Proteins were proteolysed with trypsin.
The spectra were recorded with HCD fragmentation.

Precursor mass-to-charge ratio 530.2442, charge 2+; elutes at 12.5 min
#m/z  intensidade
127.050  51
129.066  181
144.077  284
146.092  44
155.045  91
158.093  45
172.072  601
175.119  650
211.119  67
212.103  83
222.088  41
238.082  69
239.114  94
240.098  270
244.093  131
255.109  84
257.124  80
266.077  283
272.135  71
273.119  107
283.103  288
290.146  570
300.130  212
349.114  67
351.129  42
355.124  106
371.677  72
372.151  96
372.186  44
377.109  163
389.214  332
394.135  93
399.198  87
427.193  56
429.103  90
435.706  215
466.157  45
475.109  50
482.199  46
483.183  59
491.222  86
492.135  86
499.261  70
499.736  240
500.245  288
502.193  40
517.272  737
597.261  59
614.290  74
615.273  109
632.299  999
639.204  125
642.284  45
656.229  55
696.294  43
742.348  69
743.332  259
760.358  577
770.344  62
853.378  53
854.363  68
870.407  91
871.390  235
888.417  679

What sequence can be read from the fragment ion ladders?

The precursor's neutral mass is 1058.474 Da, given m/z 530.2442 and charge 2+.

From a start of water plus a proton (19.018), the y ions read from the C-terminal end:
y1 175.119: +156.101 = R
y2 290.146: +115.027 = D
y3 389.214: +99.068 = V
y4 517.272: +128.058 = Q
y5 632.299: +115.027 = D
y6 760.358: +128.059 = Q
y7 888.417: +128.059 = Q
Remainder from the last y ion to MH+: 171.06 = a gap that fits G + N (order open)

Starting from a proton (1.007), the b series reads from the N-terminus:
b? 172.072: +171.065 = a gap that fits G + N (order open)
b? 300.130: +128.058 = Q
b? 770.344: +470.214 = residues not identified by this step
Between the last b ion and the whole peptide (MH+ - H2O): 271.13 = a gap that fits D + R (order open)

Together the steps give [171.065 Da]QQDQVDR, with each open stretch written as its mass.

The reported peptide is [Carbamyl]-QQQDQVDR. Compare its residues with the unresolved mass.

[Carbamyl]-Q accounts for the 171.065 gap (calc. 171.064).
The peptide's calculated mass is 1058.474 Da.

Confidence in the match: 0.99
Interpreted peaks:
y1	175.12
y2	290.15
y3	389.21
y4	517.27
y5	632.30
y6	760.36
y7	888.42
b1	172.07
b2	300.13
b6	770.34
y1-NH3	158.09
y2-NH3	273.12
y3-NH3	372.19
y4-H2O	499.26
y4-NH3	500.25
y5-H2O	614.29
y5-NH3	615.27
y6-H2O	742.35
y6-NH3	743.33
y6-H2O++	371.68
y7-H2O	870.41
y7-NH3	871.39
y7-H2O++	435.71
b2-NH3	283.10
a1	144.08
a2	272.14
internal QD	244.09
internal QQ	257.12
internal QQD	372.15